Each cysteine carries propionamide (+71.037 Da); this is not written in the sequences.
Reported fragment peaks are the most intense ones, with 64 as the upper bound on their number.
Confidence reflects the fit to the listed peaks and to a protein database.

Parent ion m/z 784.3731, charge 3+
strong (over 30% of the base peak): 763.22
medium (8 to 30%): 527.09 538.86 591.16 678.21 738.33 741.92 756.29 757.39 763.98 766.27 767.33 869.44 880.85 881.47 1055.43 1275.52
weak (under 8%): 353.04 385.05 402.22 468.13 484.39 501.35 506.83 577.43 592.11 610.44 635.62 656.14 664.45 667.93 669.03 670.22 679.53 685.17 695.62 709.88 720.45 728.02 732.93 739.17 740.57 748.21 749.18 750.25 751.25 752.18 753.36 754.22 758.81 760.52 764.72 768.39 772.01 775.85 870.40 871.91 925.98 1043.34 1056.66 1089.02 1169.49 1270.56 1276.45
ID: M(ox)GDRDLRTDYNEPGTIPSAAR - 0.90
Mods: oxidation on M1
Chemical formula: C96H155N31O36S
Mass error: +0.1 ppm
Protein match: Msx2-interacting protein (Spen, Q62504)
Position in protein: 69-89
Organism: Mus musculus
Measured neutral mass: 2350.097 Da
Stretches of unproven order: M1-D3, R4-D5, L6-D9, Y10-E12, P13-I16, P17-A20
Peak labels: 501.35 [y5] | 538.86 [b9^2] | 591.16 [b5] | 592.11 [b5 M+1] | 678.21 [y18^3] | 741.92 [b12^2] | 869.44 [y9 or b15^2] | 880.85 [y16^2] | 1089.02 [b20^2] | 1275.52 [y12] | 1276.45 [y12 M+1]

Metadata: Species of origin: Mus musculus. The sample: strain: male embryonic stem cells, Xist-TetOP; material: differentiating embryonic stem cells; treatment: doxycycline (Xist induction); dose: 1.5 µg/ml; time: day 3 of differentiation; medium: LIF withdrawal differentiation medium (DMEM, 10% FBS); extract: Xist ChIRP pull-down, SDS-PAGE separated. Digested with trypsin. Measured on LTQ Orbitrap Velos. Low-resolution MS/MS; allow 0.5 m/z on fragment masses.